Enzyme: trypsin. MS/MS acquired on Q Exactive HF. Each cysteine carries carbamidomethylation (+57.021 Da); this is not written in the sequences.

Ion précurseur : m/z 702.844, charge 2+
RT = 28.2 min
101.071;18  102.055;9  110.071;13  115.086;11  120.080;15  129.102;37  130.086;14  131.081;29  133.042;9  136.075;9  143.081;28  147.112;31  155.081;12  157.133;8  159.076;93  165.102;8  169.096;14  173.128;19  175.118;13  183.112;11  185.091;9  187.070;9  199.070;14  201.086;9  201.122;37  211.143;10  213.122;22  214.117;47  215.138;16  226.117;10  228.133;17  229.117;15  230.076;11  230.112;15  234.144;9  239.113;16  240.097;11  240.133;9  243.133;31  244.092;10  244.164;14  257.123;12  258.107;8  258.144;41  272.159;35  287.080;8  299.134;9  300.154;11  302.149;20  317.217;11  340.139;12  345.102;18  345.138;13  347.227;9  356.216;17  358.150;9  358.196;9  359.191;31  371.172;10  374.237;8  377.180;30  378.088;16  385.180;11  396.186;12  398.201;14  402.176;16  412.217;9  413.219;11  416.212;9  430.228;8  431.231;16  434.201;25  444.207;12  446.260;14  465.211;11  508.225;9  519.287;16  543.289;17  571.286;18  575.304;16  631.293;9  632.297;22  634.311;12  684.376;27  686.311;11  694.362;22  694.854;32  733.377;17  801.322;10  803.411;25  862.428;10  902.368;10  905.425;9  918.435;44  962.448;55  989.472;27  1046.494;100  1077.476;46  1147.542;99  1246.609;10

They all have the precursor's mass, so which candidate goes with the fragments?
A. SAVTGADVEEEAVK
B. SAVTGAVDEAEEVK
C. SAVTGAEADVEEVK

(A)
Per candidate, the matched b and y ions number 14 for A, 11 for B and 10 for C.

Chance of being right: 0.99
Fragment ions: 147.112 = y1, 317.217 = y3, 446.260 = y4, 575.304 = y5, 803.411 = y7, 918.435 = y8, 989.472 = y9, 1046.494 = y10, 1147.542 = y11, 1246.609 = y12, 159.076 = b2, 258.144 = b3, 359.191 = b4, 416.212 = b5, 129.102 = y1-H2O, 130.086 = y1-NH3, 240.133 = b3-H2O, 398.201 = b5-H2O, 131.081 = a2, 230.112 = int TGA, 244.092 = int GAD, 272.159 = int AVT, 300.154 = int EAV, 345.138 = int TGAD, 102.055 = imm E